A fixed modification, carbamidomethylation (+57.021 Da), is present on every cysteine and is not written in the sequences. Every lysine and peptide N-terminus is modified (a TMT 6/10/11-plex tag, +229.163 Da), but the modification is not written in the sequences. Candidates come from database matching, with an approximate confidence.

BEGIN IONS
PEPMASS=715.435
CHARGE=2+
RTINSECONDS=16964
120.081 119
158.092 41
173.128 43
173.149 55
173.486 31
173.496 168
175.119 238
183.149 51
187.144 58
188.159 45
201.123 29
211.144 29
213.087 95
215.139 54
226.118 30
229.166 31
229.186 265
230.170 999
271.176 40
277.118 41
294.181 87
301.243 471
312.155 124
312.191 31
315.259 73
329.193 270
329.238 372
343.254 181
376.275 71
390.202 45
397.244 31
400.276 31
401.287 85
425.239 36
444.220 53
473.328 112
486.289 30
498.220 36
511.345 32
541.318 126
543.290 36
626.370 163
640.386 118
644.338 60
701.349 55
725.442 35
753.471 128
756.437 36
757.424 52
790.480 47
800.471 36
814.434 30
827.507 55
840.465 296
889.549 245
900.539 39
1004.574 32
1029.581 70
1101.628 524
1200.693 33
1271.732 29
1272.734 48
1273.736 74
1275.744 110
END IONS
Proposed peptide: VPDVIFELLR (prob. 0.99)
Backbone bonds with an ion: 8 of 9
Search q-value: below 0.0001
Neutral mass: 1428.855 Da
Residues whose order the peaks leave open: none
Labelled peaks:
Imm-F 120.081
y1-17 158.092
y1 175.119
tag ion 230.170
y2-17 271.176
a1 301.243
PDV internal 312.155
b1 329.238
IFE internal 390.202
y3 401.287
PDVI internal 425.239
b3 541.318
b4 640.386
PDVIFE internal 701.349
b5 753.471
y6 790.480
y7 889.549
b6 900.539
y8 1004.574
b7 1029.581
y9 1101.628

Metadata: This one is from Sus scrofa domesticus. Experimental condition: strain: Large White; material: myocardial tissue. Enzyme used for proteolysis: trypsin. Mass spectrometer: Orbitrap Fusion. Fragmentation method: HCD.